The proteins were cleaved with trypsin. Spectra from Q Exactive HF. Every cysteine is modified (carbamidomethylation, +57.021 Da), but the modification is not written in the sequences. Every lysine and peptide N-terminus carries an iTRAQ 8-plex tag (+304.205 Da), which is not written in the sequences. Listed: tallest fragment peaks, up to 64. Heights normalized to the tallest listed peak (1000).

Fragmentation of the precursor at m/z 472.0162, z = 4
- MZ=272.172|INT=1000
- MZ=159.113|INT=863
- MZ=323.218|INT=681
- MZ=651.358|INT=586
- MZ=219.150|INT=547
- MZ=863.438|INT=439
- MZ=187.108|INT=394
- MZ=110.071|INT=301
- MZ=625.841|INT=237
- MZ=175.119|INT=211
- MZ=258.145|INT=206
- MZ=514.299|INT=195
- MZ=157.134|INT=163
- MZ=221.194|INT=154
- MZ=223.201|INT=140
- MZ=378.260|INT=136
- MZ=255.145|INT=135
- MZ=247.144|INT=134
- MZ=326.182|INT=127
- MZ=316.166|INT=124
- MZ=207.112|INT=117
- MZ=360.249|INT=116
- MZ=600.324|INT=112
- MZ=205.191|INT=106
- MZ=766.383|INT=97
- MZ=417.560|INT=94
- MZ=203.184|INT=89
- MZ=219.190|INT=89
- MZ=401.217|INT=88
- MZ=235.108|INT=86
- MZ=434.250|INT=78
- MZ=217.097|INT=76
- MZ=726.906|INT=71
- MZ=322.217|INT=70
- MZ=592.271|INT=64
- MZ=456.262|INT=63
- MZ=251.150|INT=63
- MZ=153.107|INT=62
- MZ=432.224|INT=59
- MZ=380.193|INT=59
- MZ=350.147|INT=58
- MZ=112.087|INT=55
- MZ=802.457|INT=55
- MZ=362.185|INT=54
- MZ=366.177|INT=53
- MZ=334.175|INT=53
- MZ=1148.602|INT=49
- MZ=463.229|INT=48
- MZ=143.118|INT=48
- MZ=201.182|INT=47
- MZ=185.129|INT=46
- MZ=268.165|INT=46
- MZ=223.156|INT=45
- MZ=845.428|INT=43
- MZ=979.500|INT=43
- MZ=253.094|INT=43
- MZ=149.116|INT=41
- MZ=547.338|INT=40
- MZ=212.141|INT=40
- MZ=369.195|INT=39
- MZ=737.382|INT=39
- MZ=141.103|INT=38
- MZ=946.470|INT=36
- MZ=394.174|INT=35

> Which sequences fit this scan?
VFSVAITPDHLEPR, secure, 99%

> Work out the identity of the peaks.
{"110.07": "H immonium", "112.09": "R-NH3 immonium", "175.12": "y1", "255.15": "y2-NH3", "258.15": "SVA internal", "272.17": "y2", "316.17": "FSV-H2O internal", "326.18": "y5 2+", "334.18": "FSV internal", "350.15": "PDH internal", "362.19": "HLE-H2O internal", "366.18": "DHL internal", "380.19": "HLE internal", "401.22": "y3", "432.22": "y7 2+", "463.23": "PDHL internal", "514.30": "y4", "592.27": "PDHLE internal", "651.36": "y5", "766.38": "y6", "845.43": "y7-H2O", "863.44": "y7", "946.47": "y8-H2O", "1148.60": "y10"}

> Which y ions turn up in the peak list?
y1, y2, y3, y4, y5, y6, y7 and y10.

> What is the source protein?
Collagen type VI alpha 2 chain (COL6A2, A0A8C2P5N3), residues 186 to 199; number of other genes with the same peptide: 2.